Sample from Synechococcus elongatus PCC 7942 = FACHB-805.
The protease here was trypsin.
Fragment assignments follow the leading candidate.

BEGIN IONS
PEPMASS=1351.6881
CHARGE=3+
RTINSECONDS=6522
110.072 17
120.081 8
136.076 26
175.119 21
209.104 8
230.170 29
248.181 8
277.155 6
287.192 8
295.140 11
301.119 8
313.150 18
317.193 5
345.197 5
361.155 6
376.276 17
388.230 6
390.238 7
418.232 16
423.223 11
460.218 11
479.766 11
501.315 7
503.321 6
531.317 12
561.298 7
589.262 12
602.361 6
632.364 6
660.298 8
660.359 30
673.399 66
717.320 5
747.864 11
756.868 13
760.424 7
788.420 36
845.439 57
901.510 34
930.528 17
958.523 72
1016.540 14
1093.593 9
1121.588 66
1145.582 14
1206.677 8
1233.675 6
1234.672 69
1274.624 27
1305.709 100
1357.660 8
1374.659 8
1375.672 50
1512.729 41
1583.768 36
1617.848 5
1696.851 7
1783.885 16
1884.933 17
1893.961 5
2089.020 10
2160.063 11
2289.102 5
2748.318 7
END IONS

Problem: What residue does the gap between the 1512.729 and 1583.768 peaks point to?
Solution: Measured gap 71.039 versus residue mass 71.037: a match to alanine (A).

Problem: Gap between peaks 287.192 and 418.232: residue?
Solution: Difference 131.040, in line with methionine (M) (residue mass 131.040).

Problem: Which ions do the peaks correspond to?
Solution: y1 = 175.119; y3 = 317.193; y4 = 388.230; y5 = 501.315; y6 = 602.361; y7 = 673.399; y9 = 901.510; y10 = 1016.540; y11 = 1145.582; y12 = 1274.624; y13 = 1375.672; y14 = 1512.729; y14^2+ = 756.868; y15 = 1583.768; y16 = 1696.851; y17 = 1783.885; y18 = 1884.933; y20 = 2089.020; y21 = 2160.063; y22 = 2289.102; y26 = 2748.318; y26^2+ = 1374.659; b1 = 287.192; b2 = 418.232; b3 = 531.317; b4 = 660.359; b5 = 788.420; b6 = 845.439; b7 = 958.523; b8 = 1121.588; b9 = 1234.672; b10 = 1305.709; b13 = 1617.848; b15 = 1893.961; y13-18 = 1357.660; y14-18^2+ = 747.864; a2 = 390.238; a3 = 503.321; a4 = 632.364; a5 = 760.424; a7 = 930.528; a8 = 1093.593; a9 = 1206.677; int(AH) = 209.104; int(IY) = 277.155; int(PSQ-18) = 295.140; int(PSQ) = 313.150; int(PSQF) = 460.218; int(PSQFE) = 589.262; int(PSQFEA) = 660.298; imm(H) = 110.072; imm(F) = 120.081; imm(Y) = 136.076; cleaved tag = 230.170

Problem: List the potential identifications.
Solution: (+229.16)-GMLEQGIYLAPSQFEAGFTSLAHTEEDIDATLAAAR, 90%